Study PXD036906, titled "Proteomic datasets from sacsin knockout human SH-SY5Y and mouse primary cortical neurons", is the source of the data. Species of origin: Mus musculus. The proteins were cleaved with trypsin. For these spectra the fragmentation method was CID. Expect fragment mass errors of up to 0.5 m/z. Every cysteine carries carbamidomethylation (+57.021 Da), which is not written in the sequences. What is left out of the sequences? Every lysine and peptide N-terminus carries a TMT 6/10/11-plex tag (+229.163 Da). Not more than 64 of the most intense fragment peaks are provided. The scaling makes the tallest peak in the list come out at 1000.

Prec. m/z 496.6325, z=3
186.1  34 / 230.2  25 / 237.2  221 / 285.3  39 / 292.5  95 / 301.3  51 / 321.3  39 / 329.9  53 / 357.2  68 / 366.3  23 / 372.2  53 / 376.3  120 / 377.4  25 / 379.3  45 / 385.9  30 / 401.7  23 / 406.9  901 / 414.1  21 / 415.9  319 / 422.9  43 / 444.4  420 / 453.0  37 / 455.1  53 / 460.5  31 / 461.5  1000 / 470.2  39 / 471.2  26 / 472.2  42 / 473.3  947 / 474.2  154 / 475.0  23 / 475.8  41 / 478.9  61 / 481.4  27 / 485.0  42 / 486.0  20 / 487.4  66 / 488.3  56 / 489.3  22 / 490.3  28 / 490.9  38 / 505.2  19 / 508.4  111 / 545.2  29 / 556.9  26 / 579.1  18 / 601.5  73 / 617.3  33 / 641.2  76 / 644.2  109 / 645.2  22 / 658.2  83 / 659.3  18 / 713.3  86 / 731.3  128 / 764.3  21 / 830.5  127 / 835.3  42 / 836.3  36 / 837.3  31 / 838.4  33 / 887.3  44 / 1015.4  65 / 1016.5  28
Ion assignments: 376.3 [y(1)], 473.3 [y(2)], 237.2 [y(2)++], 658.2 [y(4)], 379.3 [y(5)++], 422.9 [y(6)++], 472.2 [y(7)++], 545.2 [b(3)], 644.2 [b(4)], 731.3 [b(5)], 830.5 [b(6)], 415.9 [b(6)++], 887.3 [b(7)], 444.4 [b(7)++], 1015.4 [b(8)], 508.4 [b(8)++], 713.3 [b(5)-H2O], 406.9 [b(6)-H2O++], 377.4 [y(1) M+1], 474.2 [y(2) M+1], 645.2 [b(4) M+1], 659.3 [y(4) M+1], 1016.5 [b(8) M+1]
Rank 1: DSIVSVGQPK 99%
Elemental formula: C60[13C]8H116N14[15N]2O20
Calculated mass: 1486.8761 Da
Error: -0.3 ppm
Matched intensity: 61%
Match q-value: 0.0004
Neutral mass: 1486.876 Da
Stretches of unproven order: D1-I3